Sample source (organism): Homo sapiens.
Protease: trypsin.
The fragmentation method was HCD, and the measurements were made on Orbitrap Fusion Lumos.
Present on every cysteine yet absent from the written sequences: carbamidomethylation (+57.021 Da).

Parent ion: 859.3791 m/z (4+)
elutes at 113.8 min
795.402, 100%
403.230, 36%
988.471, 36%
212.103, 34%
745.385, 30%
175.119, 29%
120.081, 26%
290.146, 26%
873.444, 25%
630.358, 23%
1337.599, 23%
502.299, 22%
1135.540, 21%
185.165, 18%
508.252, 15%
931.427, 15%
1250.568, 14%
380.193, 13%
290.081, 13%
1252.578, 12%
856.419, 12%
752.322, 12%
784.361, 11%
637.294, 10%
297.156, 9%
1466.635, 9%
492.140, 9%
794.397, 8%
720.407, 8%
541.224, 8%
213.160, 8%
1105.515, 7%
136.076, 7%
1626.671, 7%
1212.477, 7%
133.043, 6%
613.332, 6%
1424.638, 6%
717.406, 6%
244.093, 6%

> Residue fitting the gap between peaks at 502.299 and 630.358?
A difference of 128.059 is observed; it matches glutamine (Q), residue mass 128.059.

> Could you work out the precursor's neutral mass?
M = (m/z − 1.00728) × 4 = 3433.487 Da.

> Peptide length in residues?
The peptide is 31 residues long.

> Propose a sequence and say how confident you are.
LVPNPAQEDSNSDGVGDICESDFDQDQVIDR, 0.99

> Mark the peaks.
120.08 F immonium | 133.04 C(cam) immonium | 175.12 y(1)+ | 185.17 a(2)+ | 212.10 int. PN | 213.16 b(2)+ | 244.09 int. DQ | 290.08 int. CE | 290.15 y(2)+ | 297.16 int. PAQ | 380.19 int. PNPA | 403.23 y(3)+ | 492.14 int. CESD | 502.30 y(4)+ | 508.25 int. PNPAQ | 541.22 int. PAQED | 613.33 y(5)-NH3+ | 630.36 y(5)+ | 637.29 int. PNPAQE | 720.41 b(7)+ | 745.39 y(6)+ | 856.42 y(7)-NH3+ | 873.44 y(7)+ | 988.47 y(8)+ | 1135.54 y(9)+ | 1250.57 y(10)+ | 1252.58 b(12)+ | 1337.60 y(11)+ | 1424.64 b(14)+ | 1466.64 y(12)+ | 1626.67 y(13)+

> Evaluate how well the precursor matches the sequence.
Referenced to the computed m/z of 859.3786, the error is +0.6 ppm.

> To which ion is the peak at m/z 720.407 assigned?
Ion: b(7)+. m/z: 720.407. Corresponds to the first 7 residues (LVPNPAQ), charge 1+.

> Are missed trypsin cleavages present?
Count: 0.